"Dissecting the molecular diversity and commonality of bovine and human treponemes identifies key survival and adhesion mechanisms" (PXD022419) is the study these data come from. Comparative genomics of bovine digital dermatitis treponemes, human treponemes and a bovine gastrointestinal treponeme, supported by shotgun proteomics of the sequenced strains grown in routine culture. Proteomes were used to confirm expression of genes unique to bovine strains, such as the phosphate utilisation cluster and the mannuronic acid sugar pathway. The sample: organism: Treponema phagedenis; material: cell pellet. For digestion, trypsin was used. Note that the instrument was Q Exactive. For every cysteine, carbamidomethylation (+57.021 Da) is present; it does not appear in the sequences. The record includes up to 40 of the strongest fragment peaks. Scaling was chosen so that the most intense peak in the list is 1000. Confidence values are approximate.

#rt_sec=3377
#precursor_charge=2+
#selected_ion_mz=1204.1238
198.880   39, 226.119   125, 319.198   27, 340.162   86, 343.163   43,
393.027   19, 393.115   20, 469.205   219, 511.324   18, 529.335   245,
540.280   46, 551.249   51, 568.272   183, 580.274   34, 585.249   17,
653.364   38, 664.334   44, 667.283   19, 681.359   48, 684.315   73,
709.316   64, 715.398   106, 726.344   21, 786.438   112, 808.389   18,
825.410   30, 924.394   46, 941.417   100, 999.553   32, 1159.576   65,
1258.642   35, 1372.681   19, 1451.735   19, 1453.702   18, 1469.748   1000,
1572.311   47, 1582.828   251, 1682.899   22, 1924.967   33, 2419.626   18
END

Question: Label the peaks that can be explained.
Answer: y3 +TAK (319.198), y5 +PL (529.335), y7 +GE (715.398), y8 +A (786.438), y10 +NV (999.553), y11 +C (1159.576), y12 +V (1258.642), y13 +N (1372.681), y14 +P (1469.748), y15 +L (1582.828), y18 +NEV (1924.967), b7 (726.344), b8 +V (825.410), y5-H2O (511.324), y14-H2O (1451.735), b6-NH3 (580.274), b7-NH3 (709.316), b8-NH3 (808.389), int PQ (226.119), int PQN (340.162), int NEV (343.163), int PQNE (469.205), int PQNEV (568.272), int PNVCN (585.249), int PQNEVL (681.359), int PNVCNV (684.315)

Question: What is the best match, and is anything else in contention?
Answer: {"TGVPQNEVLPNVCNVAGEPLTAK": "99%"}

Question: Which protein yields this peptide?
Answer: phosphoserine phosphatase (FUT82_13585, A0AAE6M7N2, Treponema phagedenis), residues 73 to 95 (other genes whose proteins hold it: 1).